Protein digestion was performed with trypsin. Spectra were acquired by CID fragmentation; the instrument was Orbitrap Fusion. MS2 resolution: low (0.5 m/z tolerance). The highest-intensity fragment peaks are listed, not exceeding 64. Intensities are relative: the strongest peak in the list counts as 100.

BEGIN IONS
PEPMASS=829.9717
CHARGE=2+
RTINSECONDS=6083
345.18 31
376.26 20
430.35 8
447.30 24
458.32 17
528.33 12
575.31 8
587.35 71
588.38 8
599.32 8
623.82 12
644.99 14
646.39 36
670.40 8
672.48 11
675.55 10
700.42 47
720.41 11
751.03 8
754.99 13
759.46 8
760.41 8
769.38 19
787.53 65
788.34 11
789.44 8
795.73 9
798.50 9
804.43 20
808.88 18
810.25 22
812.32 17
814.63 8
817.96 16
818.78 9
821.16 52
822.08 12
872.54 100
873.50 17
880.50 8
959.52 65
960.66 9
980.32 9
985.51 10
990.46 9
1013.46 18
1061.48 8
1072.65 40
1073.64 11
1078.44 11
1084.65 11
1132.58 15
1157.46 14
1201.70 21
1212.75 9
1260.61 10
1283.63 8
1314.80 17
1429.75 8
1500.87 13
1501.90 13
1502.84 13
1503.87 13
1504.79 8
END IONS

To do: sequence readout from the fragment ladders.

The precursor ion at m/z 829.9717 carries charge 2+, so its neutral mass is 1657.929 Da.

y ions, from the C-terminus, starting at water plus a proton (19.018):
y1 376.26: +357.24 = K(+229.16)
y2 447.30: +71.04 = A
y3 575.31: +128.01 = Q
y4 646.39: +71.08 = A
y6 872.54: +226.15 = possibly E + P, or L/I + L/I
y7 959.52: +86.98 = S
y8 1072.65: +113.13 = L/I
y9 1201.70: +129.05 = E
y10 1314.80: +113.10 = L/I
Taking the last y ion from MH+ leaves 344.14 = D with the terminal +229.16

b series, N-terminal end first, starting from the mass of a proton (1.007):
b1 345.18: +344.17 = D with the terminal +229.16
b2 458.32: +113.14 = L/I
b3 587.35: +129.03 = E
b4 700.42: +113.07 = L/I
b5 787.53: +87.11 = S
b7 1013.46: +225.93 = possibly E + P, or L/I + L/I
b8 1084.65: +71.19 = A
b9 1212.75: +128.10 = Q
b10 1283.63: +70.88 = A
Remaining mass between the last b ion and MH+ - H2O: 357.30 = K(+229.16)

Reading, N- to C-terminus: [+229.1629]-DLELS<gap 225.93>AQAK[+229.1629] (unresolved stretches are given as masses). Each L may be isoleucine.

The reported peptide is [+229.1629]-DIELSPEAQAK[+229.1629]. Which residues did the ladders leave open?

225.93 Da is PE, whose residues add up to 226.095.
Its calculated mass is 1657.929 Da, and the precursor gives 1657.929.

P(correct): 99%
Marked peaks: b1+ = 345.18 | y1+ = 376.26 | y2+ = 447.30 | b2+ = 458.32 | y3+ = 575.31 | b3+ = 587.35 | b3+ isotope = 588.38 | y4+ = 646.39 | a4+ = 672.48 | b4+ = 700.42 | a5+ = 759.46 | b5-H2O+ = 769.38 | b5+ = 787.53 | b5+ isotope = 788.34 | precursor-H2O++ = 821.16 | y6+ = 872.54 | y6+ isotope = 873.50 | y7+ = 959.52 | y7+ isotope = 960.66 | a7+ = 985.51 | b7+ = 1013.46 | y8+ = 1072.65 | y8+ isotope = 1073.64 | b8+ = 1084.65 | y9+ = 1201.70 | b9+ = 1212.75 | b10+ = 1283.63 | y10+ = 1314.80